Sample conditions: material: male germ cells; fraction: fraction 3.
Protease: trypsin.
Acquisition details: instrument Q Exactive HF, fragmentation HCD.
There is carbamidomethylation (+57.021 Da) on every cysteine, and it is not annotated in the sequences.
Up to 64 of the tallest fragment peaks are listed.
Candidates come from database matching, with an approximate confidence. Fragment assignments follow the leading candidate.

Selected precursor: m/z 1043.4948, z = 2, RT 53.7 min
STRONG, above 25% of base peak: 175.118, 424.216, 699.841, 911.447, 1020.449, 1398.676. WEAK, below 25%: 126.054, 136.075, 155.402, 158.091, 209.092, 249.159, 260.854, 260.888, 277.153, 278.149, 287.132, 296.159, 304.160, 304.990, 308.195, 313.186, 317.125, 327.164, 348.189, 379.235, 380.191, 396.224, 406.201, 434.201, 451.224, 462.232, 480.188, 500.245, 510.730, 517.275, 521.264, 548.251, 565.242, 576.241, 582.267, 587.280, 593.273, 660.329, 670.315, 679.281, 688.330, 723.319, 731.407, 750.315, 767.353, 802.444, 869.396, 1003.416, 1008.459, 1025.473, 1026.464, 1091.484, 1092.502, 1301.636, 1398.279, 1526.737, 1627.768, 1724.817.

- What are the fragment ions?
  175.118 [y1], 1020.449 [y8], 1091.484 [y9], 1301.636 [y11], 1398.676 [y12], 699.841 [y12(2+)], 1526.737 [y13], 1627.768 [y14], 1724.817 [y15], 911.447 [y16(2+)], 688.330 [b6], 158.091 [y1-NH3], 1003.416 [y8-NH3], 670.315 [b6-H2O], 660.329 [a6], 278.149 [TPP-H2O internal], 296.159 [TPP internal], 308.195 [PPI internal], 327.164 [PTQ internal], 379.235 [PPIA internal], 424.216 [PPTQ internal], 136.075 [immonium Y]

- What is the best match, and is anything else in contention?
  YTPPTQPPIAPPYQEACR (high)